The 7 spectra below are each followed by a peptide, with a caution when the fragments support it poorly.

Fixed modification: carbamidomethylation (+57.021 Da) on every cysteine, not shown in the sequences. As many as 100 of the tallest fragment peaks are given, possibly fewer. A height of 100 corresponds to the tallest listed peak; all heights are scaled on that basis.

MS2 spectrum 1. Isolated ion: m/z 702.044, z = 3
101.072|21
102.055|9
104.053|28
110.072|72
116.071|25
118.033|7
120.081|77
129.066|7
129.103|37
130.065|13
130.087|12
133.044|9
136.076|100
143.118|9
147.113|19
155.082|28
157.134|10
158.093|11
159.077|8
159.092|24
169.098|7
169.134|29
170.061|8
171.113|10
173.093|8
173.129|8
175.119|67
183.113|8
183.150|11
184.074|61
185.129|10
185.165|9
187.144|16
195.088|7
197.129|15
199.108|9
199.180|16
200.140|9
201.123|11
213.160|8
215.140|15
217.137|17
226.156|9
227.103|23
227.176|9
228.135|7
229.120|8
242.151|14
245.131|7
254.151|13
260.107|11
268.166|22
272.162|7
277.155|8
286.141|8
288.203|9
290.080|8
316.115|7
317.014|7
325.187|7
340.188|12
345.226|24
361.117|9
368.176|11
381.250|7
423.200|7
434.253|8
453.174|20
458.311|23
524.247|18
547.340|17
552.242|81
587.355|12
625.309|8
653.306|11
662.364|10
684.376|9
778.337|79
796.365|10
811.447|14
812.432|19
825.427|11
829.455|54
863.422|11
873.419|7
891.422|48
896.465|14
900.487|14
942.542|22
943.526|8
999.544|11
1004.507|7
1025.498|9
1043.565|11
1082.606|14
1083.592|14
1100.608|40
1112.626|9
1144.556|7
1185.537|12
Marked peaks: 175.119 is y1; 288.203 is y2; 345.226 is y3; 458.311 is y4; 587.355 is y5; 829.455 is y7; 942.542 is y8; 1100.608 is y10; 195.088 is b2; 453.174 is b4; 552.242 is b5; 778.337 is b7; 891.422 is b8; 1004.507 is b9; 158.093 is y1-NH3; 684.376 is y6-NH3; 811.447 is y7-H2O; 812.432 is y7-NH3; 1082.606 is y10-H2O; 1083.592 is y10-NH3; 873.419 is b8-H2O; 1144.556 is b11-H2O; 524.247 is a5; 863.422 is a8; 254.151 is int(LGT-H2O); 272.162 is int(LGT); 316.115 is int(GEE); 340.188 is int(PEL); 101.072 is immonium Q; 102.055 is immonium E; 110.072 is immonium H
Peptide: HGEEVPELLGTIQNELGLR
ID confidence: 90%
Other possibilities: n/a

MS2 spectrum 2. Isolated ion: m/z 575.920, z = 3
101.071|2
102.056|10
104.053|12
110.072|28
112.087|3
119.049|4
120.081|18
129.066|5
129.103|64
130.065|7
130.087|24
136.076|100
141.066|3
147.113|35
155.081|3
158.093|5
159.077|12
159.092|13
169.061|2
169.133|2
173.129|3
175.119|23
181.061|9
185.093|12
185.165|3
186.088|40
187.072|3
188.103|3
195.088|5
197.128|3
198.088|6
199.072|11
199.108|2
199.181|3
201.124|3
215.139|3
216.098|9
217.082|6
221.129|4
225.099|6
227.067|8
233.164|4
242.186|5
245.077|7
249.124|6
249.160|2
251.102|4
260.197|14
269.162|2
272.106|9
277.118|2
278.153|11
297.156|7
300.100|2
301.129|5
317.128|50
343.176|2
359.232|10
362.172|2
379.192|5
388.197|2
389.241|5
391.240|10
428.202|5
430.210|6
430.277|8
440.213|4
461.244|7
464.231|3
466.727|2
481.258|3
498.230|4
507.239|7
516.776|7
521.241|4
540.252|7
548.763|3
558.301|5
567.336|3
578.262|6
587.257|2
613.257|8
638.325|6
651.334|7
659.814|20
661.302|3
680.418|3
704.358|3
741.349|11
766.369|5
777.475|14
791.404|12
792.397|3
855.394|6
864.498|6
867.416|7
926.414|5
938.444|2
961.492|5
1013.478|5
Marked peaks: 147.113 is y1; 278.153 is y2; 464.231 is y3; 659.814 is y10++; 440.213 is y10+++; 741.349 is y11++; 245.077 is b2; 129.103 is y1-H2O; 130.087 is y1-NH3; 227.067 is b2-H2O; 102.056 is a1; 217.082 is a2; 498.230 is int(PERD); 613.257 is int(PERDD); 104.053 is immonium M; 112.087 is immonium R-NH3; 136.076 is immonium Y; 159.092 is immonium W
Peptide: EDYPERDDKNWMK
ID confidence: 90%
Other possibilities: n/a

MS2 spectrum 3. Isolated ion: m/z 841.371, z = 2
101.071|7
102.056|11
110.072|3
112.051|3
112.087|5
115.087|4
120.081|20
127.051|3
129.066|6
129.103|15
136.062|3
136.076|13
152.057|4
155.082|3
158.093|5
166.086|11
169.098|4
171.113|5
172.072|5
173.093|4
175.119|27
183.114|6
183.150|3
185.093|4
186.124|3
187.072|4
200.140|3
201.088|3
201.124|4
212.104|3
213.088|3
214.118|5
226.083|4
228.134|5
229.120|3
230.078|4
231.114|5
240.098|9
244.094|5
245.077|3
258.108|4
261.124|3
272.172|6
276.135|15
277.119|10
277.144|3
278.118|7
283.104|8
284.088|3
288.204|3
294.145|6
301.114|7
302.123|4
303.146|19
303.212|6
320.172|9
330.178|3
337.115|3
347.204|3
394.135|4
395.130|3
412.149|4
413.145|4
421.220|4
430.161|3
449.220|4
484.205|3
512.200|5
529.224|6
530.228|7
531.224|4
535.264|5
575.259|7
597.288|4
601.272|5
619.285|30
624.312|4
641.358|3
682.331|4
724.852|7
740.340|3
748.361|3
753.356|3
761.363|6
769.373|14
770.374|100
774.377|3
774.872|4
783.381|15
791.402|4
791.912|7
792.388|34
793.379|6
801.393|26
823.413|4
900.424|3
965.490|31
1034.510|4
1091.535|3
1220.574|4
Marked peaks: 175.119 is y1; 347.204 is y3; 535.264 is y5; 682.331 is y6; 769.373 is y7; 965.490 is y9; 320.172 is b2; 449.220 is b3; 158.093 is y1-NH3; 330.178 is y3-NH3; 1034.510 is y10-H3PO4; 303.146 is b2-NH3; 619.285 is b5-H3PO4; 421.220 is a3; 792.388 is parent-H3PO4++; 102.056 is immonium E; 112.087 is immonium R-NH3; 120.081 is immonium F; 136.076 is immonium Y
Peptide: YRETS[Phospho]PVSFGMTAR
ID confidence: 98%
Other possibilities: n/a

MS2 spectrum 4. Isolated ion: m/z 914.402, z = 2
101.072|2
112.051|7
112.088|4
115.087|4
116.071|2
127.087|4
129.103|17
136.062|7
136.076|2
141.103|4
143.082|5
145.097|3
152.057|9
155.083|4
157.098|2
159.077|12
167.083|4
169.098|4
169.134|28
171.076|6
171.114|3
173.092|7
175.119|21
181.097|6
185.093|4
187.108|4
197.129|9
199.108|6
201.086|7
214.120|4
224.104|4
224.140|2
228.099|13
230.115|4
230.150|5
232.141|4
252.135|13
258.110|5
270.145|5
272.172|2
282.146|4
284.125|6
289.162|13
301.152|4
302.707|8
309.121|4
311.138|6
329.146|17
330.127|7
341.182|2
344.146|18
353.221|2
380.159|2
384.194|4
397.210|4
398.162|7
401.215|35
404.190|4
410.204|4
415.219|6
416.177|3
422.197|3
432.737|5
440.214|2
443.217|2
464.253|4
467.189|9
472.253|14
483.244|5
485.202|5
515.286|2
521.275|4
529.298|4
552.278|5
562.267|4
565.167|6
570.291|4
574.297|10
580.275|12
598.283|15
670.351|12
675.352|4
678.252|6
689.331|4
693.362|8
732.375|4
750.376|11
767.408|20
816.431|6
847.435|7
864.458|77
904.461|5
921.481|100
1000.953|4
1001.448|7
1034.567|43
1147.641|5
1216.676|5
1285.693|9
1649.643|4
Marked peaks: 175.119 is y1; 401.215 is y3; 472.253 is y4; 670.351 is y6; 767.408 is y7; 864.458 is y8; 432.737 is y8++; 921.481 is y9; 1034.567 is y10; 1147.641 is y11; 159.077 is b2; 750.376 is y7-NH3; 847.435 is y8-NH3; 904.461 is y9-NH3; 1216.676 is y12-H3PO4; 228.099 is b3-H3PO4; 329.146 is b4-H3PO4; 416.177 is b5-H3PO4; 127.087 is int(GP-CO); 141.103 is int(AP-CO); 145.097 is int(TA-CO); 155.083 is int(GP); 169.098 is int(AP); 171.114 is int(LG); 173.092 is int(TA); 181.097 is int(PT-H2O); 199.108 is int(PT); 252.135 is int(GPP); 270.145 is int(PTA); 464.253 is int(PPPTA); 112.088 is immonium R-NH3
Peptide: SAS[Phospho]TSS[Phospho]ILGPPPTAPER
ID confidence: 50%
Other possibilities: SAST[Phospho]SS[Phospho]ILGPPPTAPER - 25%; SASTS[Phospho]S[Phospho]ILGPPPTAPER - 20%
Too few site-determining ions to place the modification firmly.

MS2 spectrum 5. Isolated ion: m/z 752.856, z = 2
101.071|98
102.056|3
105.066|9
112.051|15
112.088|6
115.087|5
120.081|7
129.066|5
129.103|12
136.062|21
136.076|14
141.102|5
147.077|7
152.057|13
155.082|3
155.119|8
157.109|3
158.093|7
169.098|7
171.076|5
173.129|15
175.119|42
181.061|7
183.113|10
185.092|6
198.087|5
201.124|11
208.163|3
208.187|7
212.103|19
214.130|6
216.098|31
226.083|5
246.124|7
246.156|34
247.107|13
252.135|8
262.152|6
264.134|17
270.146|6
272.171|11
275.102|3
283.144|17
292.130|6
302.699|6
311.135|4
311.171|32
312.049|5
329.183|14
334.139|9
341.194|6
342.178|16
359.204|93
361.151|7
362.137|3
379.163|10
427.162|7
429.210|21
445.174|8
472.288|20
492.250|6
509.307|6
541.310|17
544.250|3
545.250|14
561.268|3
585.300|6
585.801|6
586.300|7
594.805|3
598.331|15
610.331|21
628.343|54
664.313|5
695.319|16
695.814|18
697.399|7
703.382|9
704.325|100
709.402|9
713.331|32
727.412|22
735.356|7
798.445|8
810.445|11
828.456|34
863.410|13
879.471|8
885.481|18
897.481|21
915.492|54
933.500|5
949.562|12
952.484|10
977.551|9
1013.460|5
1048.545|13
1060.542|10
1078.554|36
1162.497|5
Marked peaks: 175.119 is y1; 262.152 is y2; 359.204 is y3; 472.288 is y4; 1013.460 is y9; 201.124 is b2; 329.183 is b3; 492.250 is b4; 157.109 is y1-H2O; 158.093 is y1-NH3; 341.194 is y3-H2O; 342.178 is y3-NH3; 541.310 is y5-H3PO4; 628.343 is y6-H3PO4; 727.412 is y7-H3PO4; 828.456 is y8-H3PO4; 915.492 is y9-H3PO4; 1078.554 is y10-H3PO4; 183.113 is b2-H2O; 311.171 is b3-H2O; 561.268 is b5-H2O; 173.129 is a2; 361.151 is int(SQY-H2O); 379.163 is int(SQY); 101.071 is immonium Q; 112.088 is immonium R-NH3; 136.076 is immonium Y
Peptide: LSQYSTVSS[Phospho]IPSR
ID confidence: 90%
Other possibilities: LSQYSTVS[Phospho]SIPSR - 10%
Too few site-determining ions to place the modification firmly.

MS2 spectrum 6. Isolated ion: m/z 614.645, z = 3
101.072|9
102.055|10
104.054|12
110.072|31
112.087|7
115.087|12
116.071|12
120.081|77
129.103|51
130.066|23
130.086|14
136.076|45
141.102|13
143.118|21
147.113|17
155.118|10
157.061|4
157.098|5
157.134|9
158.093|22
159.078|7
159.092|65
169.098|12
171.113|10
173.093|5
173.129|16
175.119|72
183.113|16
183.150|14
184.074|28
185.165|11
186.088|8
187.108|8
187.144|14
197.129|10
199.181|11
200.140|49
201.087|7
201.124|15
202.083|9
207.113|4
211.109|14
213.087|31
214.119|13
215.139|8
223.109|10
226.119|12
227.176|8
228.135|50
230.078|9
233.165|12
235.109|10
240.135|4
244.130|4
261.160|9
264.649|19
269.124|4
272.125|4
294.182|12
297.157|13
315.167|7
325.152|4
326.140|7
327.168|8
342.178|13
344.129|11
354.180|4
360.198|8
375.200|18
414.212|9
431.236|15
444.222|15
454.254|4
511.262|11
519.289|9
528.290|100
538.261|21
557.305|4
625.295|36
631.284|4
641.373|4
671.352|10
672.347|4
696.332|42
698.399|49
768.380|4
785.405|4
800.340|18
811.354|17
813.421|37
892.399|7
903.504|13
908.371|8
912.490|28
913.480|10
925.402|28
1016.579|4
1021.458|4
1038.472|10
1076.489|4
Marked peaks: 175.119 is y1; 360.198 is y3; 431.236 is y4; 528.290 is y5; 264.649 is y5++; 641.373 is y6; 698.399 is y7; 813.421 is y8; 912.490 is y9; 186.088 is b2; 631.284 is b6; 414.212 is y4-NH3; 511.262 is y5-NH3; 800.340 is b7-NH3; 101.072 is a1; 158.093 is a2; 226.119 is int(PAG); 272.125 is int(VDG); 297.157 is int(SLN-H2O); 315.167 is int(SLN); 354.180 is int(PAGQ); 104.054 is immonium M; 112.087 is immonium R-NH3; 159.092 is immonium W
Peptide: QGMSLNWLVDGLPAGQR
ID confidence: 90%
Other possibilities: n/a

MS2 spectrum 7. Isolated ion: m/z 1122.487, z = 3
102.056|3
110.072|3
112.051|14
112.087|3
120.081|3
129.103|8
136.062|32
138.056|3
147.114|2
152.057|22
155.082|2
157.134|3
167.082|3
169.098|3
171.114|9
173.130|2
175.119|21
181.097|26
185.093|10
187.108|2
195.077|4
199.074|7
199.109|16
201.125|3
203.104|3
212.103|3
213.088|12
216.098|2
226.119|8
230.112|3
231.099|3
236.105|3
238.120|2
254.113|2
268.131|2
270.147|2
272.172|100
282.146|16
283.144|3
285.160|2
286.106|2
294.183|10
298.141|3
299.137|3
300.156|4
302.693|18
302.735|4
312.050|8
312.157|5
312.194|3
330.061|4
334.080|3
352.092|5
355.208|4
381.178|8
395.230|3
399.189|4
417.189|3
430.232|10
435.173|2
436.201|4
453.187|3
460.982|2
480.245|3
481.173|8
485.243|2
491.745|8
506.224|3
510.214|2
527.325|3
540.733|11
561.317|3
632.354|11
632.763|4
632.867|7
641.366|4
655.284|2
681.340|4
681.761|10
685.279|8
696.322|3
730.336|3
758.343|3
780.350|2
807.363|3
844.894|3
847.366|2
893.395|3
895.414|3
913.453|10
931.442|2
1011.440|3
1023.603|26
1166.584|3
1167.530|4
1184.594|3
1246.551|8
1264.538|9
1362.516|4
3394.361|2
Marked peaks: 175.119 is y1; 272.172 is y2; 453.187 is y3; 685.279 is y5; 1011.440 is y8; 506.224 is y8++; 1362.516 is y11; 681.761 is y11++; 231.099 is b2; 847.366 is b8; 355.208 is y3-H3PO4; 435.173 is y3-H2O; 913.453 is y8-H3PO4; 540.733 is y9-H3PO4++; 1264.538 is y11-H3PO4; 632.763 is y11-H3PO4++; 213.088 is b2-H2O; 312.157 is b3-H2O; 399.189 is b4-H2O; 102.056 is a1; 203.104 is a2; 282.146 is int(TPT-H2O); 294.183 is int(PTI-H2O); 300.156 is int(TPT); 312.194 is int(PTI); 334.080 is int(PSS[Phospho]-H2O); 352.092 is int(PSS[Phospho]); 112.087 is immonium R-NH3
Peptide: ETVSESVDQTSNNTVTPTIPSS[Phospho]PTQTMT[Phospho]PR
ID confidence: 85%
Other possibilities: something unlisted - 15%

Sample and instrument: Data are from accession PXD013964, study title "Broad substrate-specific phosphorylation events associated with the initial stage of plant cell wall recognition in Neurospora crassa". This sample is of Neurospora crassa origin. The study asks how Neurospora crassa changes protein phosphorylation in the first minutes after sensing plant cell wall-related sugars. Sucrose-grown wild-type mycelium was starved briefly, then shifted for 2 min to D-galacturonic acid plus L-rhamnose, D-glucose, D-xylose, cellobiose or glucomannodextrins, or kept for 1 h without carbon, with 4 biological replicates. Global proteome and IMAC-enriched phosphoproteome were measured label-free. Proteins were proteolysed with trypsin. MS/MS acquired on Q Exactive.